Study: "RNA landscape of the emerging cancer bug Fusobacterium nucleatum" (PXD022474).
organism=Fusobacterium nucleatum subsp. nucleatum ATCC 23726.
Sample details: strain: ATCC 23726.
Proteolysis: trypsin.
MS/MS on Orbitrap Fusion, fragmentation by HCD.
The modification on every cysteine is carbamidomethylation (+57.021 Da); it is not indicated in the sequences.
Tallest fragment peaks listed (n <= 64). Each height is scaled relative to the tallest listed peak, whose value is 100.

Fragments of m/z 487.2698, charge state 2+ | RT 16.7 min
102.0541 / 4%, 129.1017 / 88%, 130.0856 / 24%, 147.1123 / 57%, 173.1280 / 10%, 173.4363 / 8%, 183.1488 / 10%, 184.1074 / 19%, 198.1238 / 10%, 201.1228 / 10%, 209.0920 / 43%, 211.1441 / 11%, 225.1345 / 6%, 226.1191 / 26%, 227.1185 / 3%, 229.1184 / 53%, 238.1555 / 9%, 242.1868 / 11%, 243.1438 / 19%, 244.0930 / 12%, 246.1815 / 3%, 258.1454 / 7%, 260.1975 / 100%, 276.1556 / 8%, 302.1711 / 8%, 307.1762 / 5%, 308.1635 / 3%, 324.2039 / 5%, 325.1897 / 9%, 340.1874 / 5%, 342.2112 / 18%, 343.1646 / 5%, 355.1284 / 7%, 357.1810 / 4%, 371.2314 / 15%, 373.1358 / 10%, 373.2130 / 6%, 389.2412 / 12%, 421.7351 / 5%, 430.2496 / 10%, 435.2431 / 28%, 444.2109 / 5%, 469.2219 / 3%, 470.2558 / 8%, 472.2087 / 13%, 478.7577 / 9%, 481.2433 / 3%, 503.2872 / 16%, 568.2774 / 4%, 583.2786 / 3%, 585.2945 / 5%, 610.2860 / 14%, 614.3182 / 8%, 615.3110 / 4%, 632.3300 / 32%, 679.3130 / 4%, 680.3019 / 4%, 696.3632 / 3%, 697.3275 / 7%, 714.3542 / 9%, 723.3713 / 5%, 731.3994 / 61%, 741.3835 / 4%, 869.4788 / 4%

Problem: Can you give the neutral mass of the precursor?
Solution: Subtract 1.00728 from the m/z and multiply the result by 2: 972.525 Da.

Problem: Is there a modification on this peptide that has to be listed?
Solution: Modifications to report: none.

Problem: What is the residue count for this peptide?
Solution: Residues: 8.

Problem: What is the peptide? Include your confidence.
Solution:
#1 NKVENELK	99%

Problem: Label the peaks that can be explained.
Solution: 102.0541 (imm E) | 129.1017 (y1-H2O) | 130.0856 (y1-NH3) | 147.1123 (y1) | 201.1228 (int VE-CO) | 225.1345 (b2-H2O) | 226.1191 (b2-NH3) | 229.1184 (int VE) | 242.1868 (y2-H2O) | 243.1438 (b2) | 244.0930 (int EN) | 260.1975 (y2) | 324.2039 (b3-H2O) | 325.1897 (b3-NH3) | 342.2112 (b3) | 343.1646 (int VEN) | 355.1284 (int ENE-H2O) | 357.1810 (int NEL) | 371.2314 (y3-H2O) | 373.1358 (int ENE) | 389.2412 (y3) | 421.7351 (y7-NH3^2) | 430.2496 (y7^2) | 472.2087 (int VENE) | 478.7577 (p-NH3^2) | 503.2872 (y4) | 568.2774 (b5-NH3) | 585.2945 (b5) | 614.3182 (y5-H2O) | 632.3300 (y5) | 697.3275 (b6-NH3) | 714.3542 (b6) | 731.3994 (y6)

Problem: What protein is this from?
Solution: Uncharacterized protein (HMPREF0397_1798, D5RF13), residues 173 to 180.

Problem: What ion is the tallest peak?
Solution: The signal at m/z 260.1975 corresponds to y2, namely the last 2 residues (LK), charge 1+.

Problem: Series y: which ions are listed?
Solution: y1, y2, y3, y4, y5, y6 and y7.